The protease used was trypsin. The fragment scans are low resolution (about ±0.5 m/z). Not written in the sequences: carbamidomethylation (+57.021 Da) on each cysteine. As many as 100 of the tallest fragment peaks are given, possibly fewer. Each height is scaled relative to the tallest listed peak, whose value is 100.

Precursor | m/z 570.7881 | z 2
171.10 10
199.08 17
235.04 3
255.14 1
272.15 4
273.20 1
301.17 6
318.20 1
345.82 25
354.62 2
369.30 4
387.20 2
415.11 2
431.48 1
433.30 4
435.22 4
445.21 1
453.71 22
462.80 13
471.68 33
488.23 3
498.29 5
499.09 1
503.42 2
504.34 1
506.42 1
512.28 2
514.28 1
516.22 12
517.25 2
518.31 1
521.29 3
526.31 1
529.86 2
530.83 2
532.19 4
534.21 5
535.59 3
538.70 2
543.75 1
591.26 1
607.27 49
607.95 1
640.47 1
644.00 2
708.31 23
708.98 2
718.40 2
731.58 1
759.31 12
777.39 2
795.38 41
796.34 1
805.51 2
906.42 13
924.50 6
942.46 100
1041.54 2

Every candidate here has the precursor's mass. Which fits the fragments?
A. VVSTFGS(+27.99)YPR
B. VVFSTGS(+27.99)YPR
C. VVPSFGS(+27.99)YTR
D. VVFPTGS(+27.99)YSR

Answer B: VVFSTGS(+27.99)YPR. Number of matched b and y ions: 11 for A, 15 for B, 6 for C and 7 for D.

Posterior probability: 0.90
Interpreted peaks:
942.46: y(8)
607.27: y(5)
795.38: y(7)
471.68: y(8)(2+)
345.82: y(6)-18(2+)
708.31: y(6)
199.08: b(2)
462.80: y(8)-18(2+)
516.22: b(5)-18
171.10: a(2)
924.50: y(8)-18
534.21: b(5)
272.15: y(2)
435.22: y(3)
532.19: y(4)-18
433.30: b(4)
521.29: y(9)(2+)
777.39: y(7)-18
1041.54: y(9)
512.28: y(9)-18(2+)
415.11: b(4)-18
517.25: b(5)-18 13C
591.26: b(6)
796.34: y(7) 13C